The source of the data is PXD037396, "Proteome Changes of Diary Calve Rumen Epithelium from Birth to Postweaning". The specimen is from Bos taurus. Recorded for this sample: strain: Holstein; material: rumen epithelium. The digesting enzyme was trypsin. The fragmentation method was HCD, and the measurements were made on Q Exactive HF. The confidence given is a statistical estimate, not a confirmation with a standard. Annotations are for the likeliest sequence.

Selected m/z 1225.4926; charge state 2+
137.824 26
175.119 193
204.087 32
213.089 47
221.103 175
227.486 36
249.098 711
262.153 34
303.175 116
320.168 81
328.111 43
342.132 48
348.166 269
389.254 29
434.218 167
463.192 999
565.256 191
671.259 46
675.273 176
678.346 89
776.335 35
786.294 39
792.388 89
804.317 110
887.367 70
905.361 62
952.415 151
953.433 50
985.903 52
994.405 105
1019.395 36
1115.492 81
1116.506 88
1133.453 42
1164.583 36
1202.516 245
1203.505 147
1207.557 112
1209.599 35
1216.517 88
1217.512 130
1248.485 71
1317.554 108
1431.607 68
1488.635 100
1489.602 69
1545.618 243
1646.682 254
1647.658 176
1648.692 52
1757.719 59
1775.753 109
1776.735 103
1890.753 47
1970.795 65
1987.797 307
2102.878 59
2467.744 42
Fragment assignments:
mz,ion
175.119,y1
303.175,y2
434.218,y3
565.256,y4
678.346,y5
792.388,y6
952.415,y7
1115.492,y8
1202.516,y9
1317.554,y10
1431.607,y11
1545.618,y13
1646.682,y14
1890.753,y16
1987.797,y17
994.405,y17++
249.098,b2
348.166,b3
463.192,b4
675.273,b6
804.317,b7
905.361,b8
1019.395,b10
1133.453,b11
1248.485,b12
1757.719,y15-H2O
1970.795,y17-NH3
985.903,y17-NH3++
786.294,b7-H2O
887.367,b8-H2O
221.103,a2
320.168,a3
213.089,int. DP
342.132,int. PDE
Candidates: {"[Gln->pyro-Glu]-QHVDPDETGGNDSYC[Carbamidomethyl]NLMMQR": 0.99}
Modified residues: cyclisation to pyroglutamate on the N-terminus and carbamidomethylation on C15
Calculated monoisotopic mass: 2448.9733 Da
Bond coverage: 18 of 20
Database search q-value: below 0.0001
Protein match: Ribonuclease 4 (RNASE4, P15467)
Organism: Bos taurus
Residues the ladder does not order: Q1-H2